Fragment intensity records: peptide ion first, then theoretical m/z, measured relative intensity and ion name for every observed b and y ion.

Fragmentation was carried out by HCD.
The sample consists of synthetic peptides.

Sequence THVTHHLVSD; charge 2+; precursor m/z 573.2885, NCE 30
m/z=413.720; h=1000; assignment=b7 2+
m/z=239.114; h=820; assignment=b2
m/z=463.254; h=730; assignment=b8 2+
m/z=357.178; h=720; assignment=b6 2+
m/z=907.463; h=460; assignment=y8
m/z=338.182; h=320; assignment=b3
m/z=713.348; h=280; assignment=b6
m/z=506.770; h=270; assignment=b9 2+
m/z=522.765; h=270; assignment=y9 2+
m/z=221.077; h=240; assignment=y2
m/z=570.288; h=220; assignment=y5
m/z=826.432; h=210; assignment=b7
m/z=707.347; h=190; assignment=y6
m/z=808.395; h=190; assignment=y7
m/z=576.289; h=150; assignment=b5

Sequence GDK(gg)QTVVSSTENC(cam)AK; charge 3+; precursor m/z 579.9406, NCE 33
m/z=896.378; h=1000; assignment=y8
m/z=743.368; h=490; assignment=b6
m/z=809.346; h=440; assignment=y7
m/z=722.314; h=380; assignment=y6
m/z=995.446; h=380; assignment=y9
m/z=644.300; h=340; assignment=b5
m/z=621.266; h=320; assignment=y5
m/z=492.223; h=300; assignment=y4
m/z=378.181; h=140; assignment=y3
m/z=543.252; h=130; assignment=b4
m/z=415.194; h=110; assignment=b3
m/z=147.113; h=70; assignment=y1
m/z=842.437; h=70; assignment=b7
m/z=322.654; h=60; assignment=b5 2+
m/z=218.150; h=50; assignment=y2
m/z=361.661; h=40; assignment=y6 2+
m/z=372.188; h=40; assignment=b6 2+
m/z=173.056; h=30; assignment=b2
m/z=498.227; h=30; assignment=y9 2+
m/z=405.177; h=20; assignment=y7 2+
m/z=272.130; h=10; assignment=b4 2+
m/z=465.238; h=10; assignment=b8 2+
m/z=929.469; h=10; assignment=b8

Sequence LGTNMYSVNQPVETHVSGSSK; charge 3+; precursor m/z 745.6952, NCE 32
m/z=1127.569; h=1000; assignment=y11
m/z=564.299; h=490; assignment=y6
m/z=931.448; h=270; assignment=y9
m/z=465.230; h=260; assignment=y5
m/z=802.405; h=210; assignment=y8
m/z=778.389; h=170; assignment=y15 2+
m/z=701.358; h=160; assignment=y7
m/z=171.113; h=140; assignment=b2
m/z=859.921; h=110; assignment=y16 2+
m/z=1030.516; h=110; assignment=y10
m/z=517.244; h=100; assignment=b5
m/z=685.339; h=100; assignment=y13 2+
m/z=147.113; h=90; assignment=y1
m/z=466.228; h=70; assignment=y9 2+
m/z=734.873; h=70; assignment=y14 2+
m/z=1369.671; h=70; assignment=y13
m/z=272.160; h=60; assignment=b3
m/z=234.145; h=50; assignment=y2
m/z=351.182; h=50; assignment=y7 2+
m/z=378.198; h=50; assignment=y4
m/z=386.203; h=50; assignment=b4
m/z=680.307; h=50; assignment=b6
m/z=1255.628; h=40; assignment=y12
m/z=1555.771; h=40; assignment=y15
m/z=925.441; h=30; assignment=y17 2+
m/z=321.177; h=20; assignment=y3
m/z=401.706; h=20; assignment=y8 2+
m/z=866.408; h=20; assignment=b8
m/z=980.451; h=20; assignment=b9
m/z=982.463; h=20; assignment=y18 2+

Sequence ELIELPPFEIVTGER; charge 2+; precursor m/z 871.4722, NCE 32
m/z=1144.600; h=1000; assignment=y10
m/z=572.803; h=390; assignment=y10 2+
m/z=243.134; h=350; assignment=b2
m/z=485.261; h=190; assignment=b4
m/z=356.218; h=160; assignment=b3
m/z=1047.547; h=110; assignment=y9
m/z=1257.684; h=80; assignment=y11
m/z=1386.726; h=70; assignment=y12
m/z=524.277; h=30; assignment=y9 2+
m/z=674.383; h=30; assignment=y6
m/z=175.119; h=20; assignment=y1
m/z=462.231; h=20; assignment=y4
m/z=561.299; h=20; assignment=y5
m/z=598.345; h=20; assignment=b5
m/z=803.426; h=20; assignment=y7
m/z=950.494; h=20; assignment=y8
m/z=361.183; h=10; assignment=y3
m/z=1499.810; h=10; assignment=y13

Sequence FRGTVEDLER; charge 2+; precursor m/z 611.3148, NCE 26
m/z=417.246; h=1000; assignment=y3
m/z=805.384; h=920; assignment=b7
m/z=918.453; h=500; assignment=y8
m/z=1047.510; h=420; assignment=b9
m/z=175.119; h=410; assignment=y1
m/z=304.177; h=150; assignment=b2
m/z=532.273; h=150; assignment=y4
m/z=690.357; h=150; assignment=b6
m/z=537.781; h=30; assignment=y9 2+
m/z=403.196; h=20; assignment=b7 2+
m/z=524.259; h=20; assignment=b9 2+
m/z=661.315; h=20; assignment=y5
m/z=760.384; h=20; assignment=y6
m/z=861.431; h=20; assignment=y7

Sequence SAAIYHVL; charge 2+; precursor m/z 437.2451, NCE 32
m/z=159.076; h=1000; assignment=b2
m/z=368.229; h=460; assignment=y3
m/z=531.293; h=410; assignment=y4
m/z=230.114; h=300; assignment=b3
m/z=715.414; h=250; assignment=y6
m/z=644.377; h=140; assignment=y5
m/z=132.102; h=120; assignment=y1
m/z=231.170; h=40; assignment=y2
m/z=322.692; h=30; assignment=y5 2+
m/z=343.198; h=20; assignment=b4
m/z=643.320; h=20; assignment=b6
m/z=786.451; h=20; assignment=y7

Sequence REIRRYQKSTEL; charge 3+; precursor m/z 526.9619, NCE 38
m/z=132.102; h=1000; assignment=y1
m/z=501.783; h=909; assignment=b7 2+
m/z=286.151; h=636; assignment=b2
m/z=647.367; h=636; assignment=y10 2+
m/z=565.831; h=454; assignment=b8 2+
m/z=724.392; h=454; assignment=b11 2+
m/z=590.825; h=273; assignment=y9 2+
m/z=437.754; h=182; assignment=b6 2+
m/z=577.319; h=182; assignment=y5
m/z=356.222; h=91; assignment=b5 2+
m/z=399.235; h=91; assignment=b3